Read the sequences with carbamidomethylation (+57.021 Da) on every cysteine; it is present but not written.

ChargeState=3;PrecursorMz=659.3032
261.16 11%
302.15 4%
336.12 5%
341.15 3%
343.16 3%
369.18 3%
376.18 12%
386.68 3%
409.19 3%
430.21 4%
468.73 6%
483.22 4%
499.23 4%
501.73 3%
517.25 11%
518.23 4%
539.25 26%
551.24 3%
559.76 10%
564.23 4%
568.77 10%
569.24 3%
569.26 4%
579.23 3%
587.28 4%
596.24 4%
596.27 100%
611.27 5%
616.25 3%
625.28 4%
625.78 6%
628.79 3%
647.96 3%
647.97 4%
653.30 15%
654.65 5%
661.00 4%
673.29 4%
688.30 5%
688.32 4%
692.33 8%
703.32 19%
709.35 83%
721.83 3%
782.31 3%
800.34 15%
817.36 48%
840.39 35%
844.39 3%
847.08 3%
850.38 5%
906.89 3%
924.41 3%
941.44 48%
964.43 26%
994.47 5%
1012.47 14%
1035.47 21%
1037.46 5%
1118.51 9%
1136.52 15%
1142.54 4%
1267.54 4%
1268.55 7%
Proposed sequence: KDWSWNFATMLGYDNK
Conf.: secure
Molecular formula: C91H126N22O26S | Calculated monoisotopic mass: 1974.8934 Da | Precursor mass error: -2.9 ppm | Intensity explained: 84% | Bonds covered: 13 of 15 | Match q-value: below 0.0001 | Residues the ladder does not order: D2-W3, N15-K16
Annotated peaks: 596.27 y5 | 709.35 y6 | 817.36 b6 | 941.44 y8 | 840.39 y7 | 539.25 y4 | 964.43 b7 | 1035.47 b8 | 703.32 b5 | 1136.52 b9 | 800.34 b6-17 | 653.30 p-18^3+ | 1012.47 y9 | 376.18 y3 | 261.16 y2 | 517.25 b4 | 568.77 b9^2+ | 559.76 b9-18^2+ | 1118.51 b9-18 | 692.33 y6-17 | 625.78 b10-17^2+ | 994.47 y9-18 | 336.12 int GYD | 518.23 b8^2+ | 430.21 b3 | 302.15 int MLG | 1267.54 b10 | 625.28 b10-18^2+ | 499.23 b4-18 | 343.16 b5-18^2+ | 579.23 y5-17 | 409.19 b6^2+ | 628.79 y11-17^2+ | 906.89 b15-17^2+ | 924.41 y15^2+ | 721.83 y12-17^2+

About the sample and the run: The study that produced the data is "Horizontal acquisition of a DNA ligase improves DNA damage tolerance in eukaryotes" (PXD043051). Source organism: Adineta vaga. Sample conditions: material: whole animal soluble protein extract. The protease here was trypsin. The measurements were made on timsTOF Pro.